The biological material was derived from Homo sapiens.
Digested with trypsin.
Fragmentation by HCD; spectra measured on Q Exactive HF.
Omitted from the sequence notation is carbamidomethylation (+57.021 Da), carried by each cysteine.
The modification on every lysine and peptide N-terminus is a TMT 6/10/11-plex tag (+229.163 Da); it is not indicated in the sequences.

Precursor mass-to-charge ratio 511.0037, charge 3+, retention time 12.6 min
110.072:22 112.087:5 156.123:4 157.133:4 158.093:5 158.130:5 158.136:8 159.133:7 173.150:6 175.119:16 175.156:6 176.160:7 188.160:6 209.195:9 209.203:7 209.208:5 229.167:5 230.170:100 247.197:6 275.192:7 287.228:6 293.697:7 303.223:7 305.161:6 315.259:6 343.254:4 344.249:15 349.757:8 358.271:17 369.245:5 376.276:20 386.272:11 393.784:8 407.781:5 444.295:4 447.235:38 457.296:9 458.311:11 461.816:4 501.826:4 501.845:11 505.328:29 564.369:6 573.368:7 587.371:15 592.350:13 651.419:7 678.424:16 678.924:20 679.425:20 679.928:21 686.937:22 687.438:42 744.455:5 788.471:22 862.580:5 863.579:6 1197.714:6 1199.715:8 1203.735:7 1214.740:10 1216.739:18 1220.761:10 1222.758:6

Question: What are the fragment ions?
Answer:
- 112.09: imm. R-NH3
- 230.17: intact tag
- 376.28: y1
- 386.27: b1
- 461.82: b4-NH3^2
- 573.37: y6^2
- 592.35: y3
- 788.47: y5

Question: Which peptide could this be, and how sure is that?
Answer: RKPVSEK
Reliability: confident, 98%